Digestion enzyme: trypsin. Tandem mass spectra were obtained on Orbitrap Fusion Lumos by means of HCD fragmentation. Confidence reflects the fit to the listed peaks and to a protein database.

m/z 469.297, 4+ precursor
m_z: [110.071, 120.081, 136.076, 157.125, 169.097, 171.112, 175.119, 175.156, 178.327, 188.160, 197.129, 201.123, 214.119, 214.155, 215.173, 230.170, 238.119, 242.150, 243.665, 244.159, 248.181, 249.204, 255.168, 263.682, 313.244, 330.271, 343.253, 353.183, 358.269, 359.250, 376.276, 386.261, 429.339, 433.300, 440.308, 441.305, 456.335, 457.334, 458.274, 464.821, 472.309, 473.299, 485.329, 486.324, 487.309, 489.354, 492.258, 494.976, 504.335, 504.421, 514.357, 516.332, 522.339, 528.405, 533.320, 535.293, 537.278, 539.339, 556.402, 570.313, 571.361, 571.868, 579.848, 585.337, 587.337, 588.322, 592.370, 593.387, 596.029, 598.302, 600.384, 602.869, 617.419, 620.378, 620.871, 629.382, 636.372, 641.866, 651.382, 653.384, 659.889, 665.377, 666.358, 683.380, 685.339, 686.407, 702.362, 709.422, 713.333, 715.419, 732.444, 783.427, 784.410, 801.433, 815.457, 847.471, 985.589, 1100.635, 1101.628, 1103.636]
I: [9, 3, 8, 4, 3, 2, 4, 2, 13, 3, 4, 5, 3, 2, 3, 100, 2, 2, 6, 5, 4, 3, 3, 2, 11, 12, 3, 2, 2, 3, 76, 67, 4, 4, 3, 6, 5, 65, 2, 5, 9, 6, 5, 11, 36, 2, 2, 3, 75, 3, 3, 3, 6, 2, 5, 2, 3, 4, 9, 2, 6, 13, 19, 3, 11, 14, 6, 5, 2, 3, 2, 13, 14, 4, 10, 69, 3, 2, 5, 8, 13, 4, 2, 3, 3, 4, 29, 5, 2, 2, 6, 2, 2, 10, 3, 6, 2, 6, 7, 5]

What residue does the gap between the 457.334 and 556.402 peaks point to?
The observed gap, 99.068, agrees with the residue mass of valine (V), 99.068.

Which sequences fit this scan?
VK[TMT6plex]VNK[TMT6plex]DDIQK[TMT6plex] (99%)

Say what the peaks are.
214.119 = VN internal, 214.155 = IQ-28 internal, 230.170 = cleaved tag, 242.150 = IQ internal, 244.159 = y2-17^2, 359.250 = y1-17, 376.276 = y1, 429.339 = a2, 440.308 = b2-17, 457.334 = b2, 472.309 = NK[TMT6plex] internal, 486.324 = y2-18, 487.309 = y2-17, 504.335 = y2, 514.357 = b5^2, 528.405 = a3, 556.402 = b3, 571.868 = b6^2, 587.337 = NK[TMT6plex]D internal, 588.322 = K[TMT6plex]DD internal, 592.370 = y9^3, 602.869 = y6^2, 617.419 = y3, 620.378 = b7-18^2, 620.871 = b7-17^2, 629.382 = b7^2, 651.382 = y7-17^2, 659.889 = y7^2, 686.407 = VNK[TMT6plex]D internal, 702.362 = NK[TMT6plex]DD internal, 709.422 = y8^2, 715.419 = y4-17, 732.444 = y4, 847.471 = y5

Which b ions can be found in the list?
b2, b3, b5, b6 and b7.

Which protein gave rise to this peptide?
Myosin-9 (MYH9, P35579), residues 65 to 74.

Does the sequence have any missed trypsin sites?
Number missed: 2, directly after K2 and K5.